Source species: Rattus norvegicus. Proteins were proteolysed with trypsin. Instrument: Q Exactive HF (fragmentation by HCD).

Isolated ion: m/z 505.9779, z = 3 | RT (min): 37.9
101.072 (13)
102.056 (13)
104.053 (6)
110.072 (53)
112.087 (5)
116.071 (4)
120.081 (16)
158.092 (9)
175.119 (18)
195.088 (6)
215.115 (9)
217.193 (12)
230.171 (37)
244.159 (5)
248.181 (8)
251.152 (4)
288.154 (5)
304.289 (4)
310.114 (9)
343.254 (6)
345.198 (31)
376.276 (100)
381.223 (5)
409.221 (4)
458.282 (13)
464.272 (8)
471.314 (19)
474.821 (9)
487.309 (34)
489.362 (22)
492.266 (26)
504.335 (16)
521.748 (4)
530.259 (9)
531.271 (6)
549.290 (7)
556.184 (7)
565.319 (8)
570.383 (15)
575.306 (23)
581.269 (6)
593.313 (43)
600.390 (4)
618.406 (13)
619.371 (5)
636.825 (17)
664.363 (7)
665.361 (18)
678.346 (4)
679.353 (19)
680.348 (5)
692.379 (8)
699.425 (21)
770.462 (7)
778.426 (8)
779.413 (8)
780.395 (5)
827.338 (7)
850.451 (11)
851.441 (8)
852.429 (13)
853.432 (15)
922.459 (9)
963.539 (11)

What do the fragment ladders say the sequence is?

The precursor at m/z 505.9779 with charge 3+ has a neutral mass of 1514.912 Da.

We read the y series from the C-terminus, starting from water plus a proton (19.018):
y1 376.276: +357.258 = K(+229.16)
y2 489.362: +113.086 = L/I
y3 618.406: +129.044 = E
The whole peptide (MH+) lies 897.51 above the last y ion, matching a gap of unknown composition

From a start of one proton (1.007), the b ions read from the N-terminal end:
b1 343.254: +342.247 = L/I with the terminal +229.16
b2 471.314: +128.060 = Q
b3 570.383: +99.069 = V
b4 699.425: +129.042 = E
b5 770.462: +71.037 = A

Between the cleavages of b 770.462 and y 618.406, by the precursor mass: 128.06 = Q

The matched peptide reads (+229.16)-LQVEAQELK(+229.16) and has a calculated mass of 1514.907 Da. The mass differences alone cannot distinguish L from I.

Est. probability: 99%
What each peak is: 376.276: y1, 489.362: y2, 618.406: y3, 343.254: b1, 471.314: b2, 570.383: b3, 699.425: b4, 770.462: b5, 600.390: y3-H2O, 101.072: imm Q, 102.056: imm E, 230.171: tag ion
Looks chimeric with: (+229.16)-DFTVSALHGDMDQK(+229.16), charge 4, m/z 506.27; its peaks: 492.266: b2, 504.335: y2, 593.313: b3, 692.379: b4, 779.413: b5, 850.451: b6, 963.539: b7